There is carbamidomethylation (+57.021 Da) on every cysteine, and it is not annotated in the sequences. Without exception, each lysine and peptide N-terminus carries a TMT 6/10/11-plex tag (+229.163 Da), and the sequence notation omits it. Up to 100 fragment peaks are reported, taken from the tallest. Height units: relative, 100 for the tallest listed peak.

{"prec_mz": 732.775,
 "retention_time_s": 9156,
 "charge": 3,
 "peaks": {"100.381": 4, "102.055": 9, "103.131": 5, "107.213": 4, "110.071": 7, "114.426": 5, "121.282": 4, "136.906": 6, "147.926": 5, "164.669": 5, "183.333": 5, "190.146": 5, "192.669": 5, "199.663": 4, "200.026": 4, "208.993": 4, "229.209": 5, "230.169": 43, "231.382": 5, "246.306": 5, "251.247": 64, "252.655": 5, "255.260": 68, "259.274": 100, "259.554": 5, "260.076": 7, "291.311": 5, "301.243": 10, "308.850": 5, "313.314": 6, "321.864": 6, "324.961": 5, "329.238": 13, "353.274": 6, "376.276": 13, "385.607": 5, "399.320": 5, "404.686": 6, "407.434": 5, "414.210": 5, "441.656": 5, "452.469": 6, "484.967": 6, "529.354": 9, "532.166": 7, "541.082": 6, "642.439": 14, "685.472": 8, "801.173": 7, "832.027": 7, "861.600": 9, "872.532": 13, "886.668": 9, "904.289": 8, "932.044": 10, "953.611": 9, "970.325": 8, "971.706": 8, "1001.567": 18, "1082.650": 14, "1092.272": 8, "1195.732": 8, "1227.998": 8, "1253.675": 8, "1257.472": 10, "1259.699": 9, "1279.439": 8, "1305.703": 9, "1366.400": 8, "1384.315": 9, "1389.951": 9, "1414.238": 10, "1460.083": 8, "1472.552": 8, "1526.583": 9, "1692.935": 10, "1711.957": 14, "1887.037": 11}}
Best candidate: VLSLETEIEGYKK, high
Chemical formula: C92[13C]12H173N18[15N]3O29; Theoretical neutral mass: 2195.3022 Da; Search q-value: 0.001; Source protein: Coiled-coil domain-containing protein 40 (MGAL_10B003440, A0A8B6EYH3); Protein positions: 57-69; Species: Mytilus galloprovincialis; Measured neutral mass: 2195.303 Da; Stretches of unproven order: L2-S3, E5-T6, G10-K12
Interpreted peaks: y_1 +K = 376.28; y_4 +GYK = 953.61; y_5 +E = 1082.65; y_6 +I = 1195.73; b_1 +V = 329.24; b_3 +LS = 529.35; b_4 +L = 642.44; b_6 +ET = 872.53; b_7 +E = 1001.57; a_1 = 301.24; immonium E = 102.06; intact tag = 230.17

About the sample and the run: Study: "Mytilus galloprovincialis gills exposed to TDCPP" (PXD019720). Organism(s): Mytilus galloprovincialis. Sample conditions: run type: fraction series; material: gills; mixed conditions: control, solvent control (acetone) and TDCPP 10 µg/L at 7 and 28 days; extract: high pH reversed-phase peptide fraction; fraction: fraction 5. Proteins were cut into peptides with trypsin. These spectra were measured on LTQ Orbitrap Elite.